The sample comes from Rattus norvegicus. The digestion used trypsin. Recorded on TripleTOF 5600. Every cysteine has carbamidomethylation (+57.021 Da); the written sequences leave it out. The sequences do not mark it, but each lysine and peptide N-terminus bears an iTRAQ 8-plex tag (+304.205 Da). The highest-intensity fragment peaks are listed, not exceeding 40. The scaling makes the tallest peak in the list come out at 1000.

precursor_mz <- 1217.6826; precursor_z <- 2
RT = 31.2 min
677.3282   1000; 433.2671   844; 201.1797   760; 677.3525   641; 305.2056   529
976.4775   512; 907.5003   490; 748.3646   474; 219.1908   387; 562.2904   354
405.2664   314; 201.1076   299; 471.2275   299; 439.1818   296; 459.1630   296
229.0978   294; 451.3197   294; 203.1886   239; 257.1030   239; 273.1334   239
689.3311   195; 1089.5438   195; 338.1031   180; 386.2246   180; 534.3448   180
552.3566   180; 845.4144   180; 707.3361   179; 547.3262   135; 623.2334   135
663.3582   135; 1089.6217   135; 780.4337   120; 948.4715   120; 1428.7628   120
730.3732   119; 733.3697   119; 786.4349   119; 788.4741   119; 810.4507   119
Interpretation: QEDAPMIEPLVPEETK 99%
Mods: only the fixed ones
Formula: C93[13C]14H176N24[15N]2O35S
Monoisotopic mass: 2433.2923 Da
Explained intensity: 42%
Backbone bonds with an ion: 11 of 15
Measured neutral mass: 2433.351 Da
Annotation: {"y1": 451.3197, "y2": 552.3566, "y4": 810.4507, "y5": 907.5003, "b1": 433.2671, "b3": 677.3525, "b4": 748.3646, "b5": 845.4144, "b6": 976.4775, "b7": 1089.5438, "b10": 1428.7628, "y2-H2O": 534.3448, "y11-H2O++": 786.4349, "b4-H2O": 730.3732, "a6": 948.4715, "internal-PMIE": 471.2275}